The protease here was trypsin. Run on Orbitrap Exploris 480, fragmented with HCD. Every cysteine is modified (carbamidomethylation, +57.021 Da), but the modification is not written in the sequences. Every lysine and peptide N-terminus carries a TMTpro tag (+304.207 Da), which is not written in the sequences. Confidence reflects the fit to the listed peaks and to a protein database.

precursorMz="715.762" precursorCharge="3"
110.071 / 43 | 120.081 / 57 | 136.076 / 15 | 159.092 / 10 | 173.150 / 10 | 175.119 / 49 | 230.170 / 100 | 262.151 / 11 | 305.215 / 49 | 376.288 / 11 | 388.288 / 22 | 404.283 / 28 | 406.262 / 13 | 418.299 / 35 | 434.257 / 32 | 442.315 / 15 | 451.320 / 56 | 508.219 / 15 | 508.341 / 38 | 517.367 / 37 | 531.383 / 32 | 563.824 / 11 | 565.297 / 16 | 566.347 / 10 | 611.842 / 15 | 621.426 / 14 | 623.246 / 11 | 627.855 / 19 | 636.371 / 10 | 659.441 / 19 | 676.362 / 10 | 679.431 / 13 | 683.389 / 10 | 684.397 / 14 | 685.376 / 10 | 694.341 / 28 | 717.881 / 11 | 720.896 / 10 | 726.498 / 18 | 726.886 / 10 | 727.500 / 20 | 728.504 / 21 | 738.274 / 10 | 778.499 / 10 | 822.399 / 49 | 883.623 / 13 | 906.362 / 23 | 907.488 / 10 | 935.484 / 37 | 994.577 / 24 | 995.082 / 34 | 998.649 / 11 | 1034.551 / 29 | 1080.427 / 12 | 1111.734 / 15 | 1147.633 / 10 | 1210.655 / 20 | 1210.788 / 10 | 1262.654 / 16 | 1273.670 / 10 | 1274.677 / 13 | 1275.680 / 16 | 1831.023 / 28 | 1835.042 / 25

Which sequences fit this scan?
EMEQLVLDKK
Confidence: firm, 99%

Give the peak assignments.
451.320 is y1, 883.623 is y2, 442.315 is y2^2, 998.649 is y3, 1111.734 is y4, 434.257 is b1, 565.297 is b2, 694.341 is b3, 822.399 is b4, 935.484 is b5, 1034.551 is b6, 1147.633 is b7, 1262.654 is b8, 406.262 is a1, 907.488 is a5, 305.215 is cleaved tag
Looks chimeric with: LLQTCFSSPADDSMDR, 3+, precursor 716.34. Ions: 175.119 is y1, 508.219 is y4, 531.383 is b2, 623.246 is y5, 659.441 is b3, 738.274 is y6, 906.362 is y8, 1080.427 is y10